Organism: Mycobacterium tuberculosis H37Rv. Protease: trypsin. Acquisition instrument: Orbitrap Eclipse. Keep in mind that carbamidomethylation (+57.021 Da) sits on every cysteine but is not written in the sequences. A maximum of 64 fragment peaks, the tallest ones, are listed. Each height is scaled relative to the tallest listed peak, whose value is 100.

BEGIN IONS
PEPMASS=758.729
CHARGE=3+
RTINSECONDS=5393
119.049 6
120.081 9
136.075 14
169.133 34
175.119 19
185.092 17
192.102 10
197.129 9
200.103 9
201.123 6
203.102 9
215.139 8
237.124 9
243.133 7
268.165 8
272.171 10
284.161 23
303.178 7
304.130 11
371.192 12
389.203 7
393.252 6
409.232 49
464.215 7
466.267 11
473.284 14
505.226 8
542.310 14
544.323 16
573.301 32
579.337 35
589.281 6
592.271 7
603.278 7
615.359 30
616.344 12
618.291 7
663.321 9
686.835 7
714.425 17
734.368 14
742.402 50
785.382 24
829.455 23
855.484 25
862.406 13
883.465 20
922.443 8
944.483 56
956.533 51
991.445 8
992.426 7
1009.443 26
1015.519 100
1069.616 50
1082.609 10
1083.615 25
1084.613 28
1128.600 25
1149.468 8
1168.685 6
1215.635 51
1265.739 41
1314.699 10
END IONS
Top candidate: YTGAAQAAGAM(ox)PVLTLYGIPHR (99%)
Elemental formula: C102H160N28O29S
Monoisotopic mass: 2273.1627 Da
Explained intensity: 35%
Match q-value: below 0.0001
Organism: Mycobacterium tuberculosis
Precursor neutral mass: 2273.165 Da
Residues the ladder does not order: Y1-A5, A7-A10, G18-I19, P20-H21
Fragment matches: 136.075 = immonium Y | 175.119 = y(1) | 200.103 = internal GAA | 237.124 = a(2) | 268.165 = internal GIP | 304.130 = b(3)-H2O | 409.232 = y(3) | 464.215 = b(5) | 579.337 = y(5) | 592.271 = b(6) | 742.402 = y(6) | 855.484 = y(7) | 862.406 = b(10) | 956.533 = y(8) | 1009.443 = b(11) | 1069.616 = y(9) | 1168.685 = y(10) | 1265.739 = y(11)
Looks chimeric with: TTVSLADDVAAAVQR, 2+, precursor 758.90. Ions: 203.102 = b(2) | 303.178 = y(2) | 389.203 = b(4) | 473.284 = y(4) | 544.323 = y(5) | 615.359 = y(6) | 714.425 = y(7) | 829.455 = y(8) | 944.483 = y(9) | 1015.519 = y(10) | 1128.600 = y(11) | 1215.635 = y(12) | 1314.699 = y(13)